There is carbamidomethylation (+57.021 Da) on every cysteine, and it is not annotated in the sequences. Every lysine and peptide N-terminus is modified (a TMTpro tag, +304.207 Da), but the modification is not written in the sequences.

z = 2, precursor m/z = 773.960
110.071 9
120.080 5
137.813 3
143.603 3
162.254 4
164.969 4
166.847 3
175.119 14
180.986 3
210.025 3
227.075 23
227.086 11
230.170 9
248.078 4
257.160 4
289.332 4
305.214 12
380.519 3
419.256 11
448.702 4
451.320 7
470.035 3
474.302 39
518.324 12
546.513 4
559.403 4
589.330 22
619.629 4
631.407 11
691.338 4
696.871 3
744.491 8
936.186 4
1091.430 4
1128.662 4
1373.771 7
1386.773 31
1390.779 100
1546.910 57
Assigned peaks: 175.119 = y1 +R, 474.302 = y4 +SIV, 589.330 = y5 +D, 1128.662 = y10, 419.256 = b1 +N, 518.324 = b2 +V, 631.407 = b3 +L, 744.491 = b4 +I, 257.160 = y2-17, 1546.910 = p, 305.214 = whole tag
Match: NVLIVDDSIVR [firm, 99%]
Elemental formula: C62[13C]7H120N16[15N]2O21; Theoretical neutral mass: 1545.9051 Da; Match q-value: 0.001; Order not shown by the fragments: V5-D6, S8-V10

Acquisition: enzyme=trypsin. Instrument: Orbitrap Exploris 480. Fragments with a clear isotope pattern were recalculated as singly charged ions.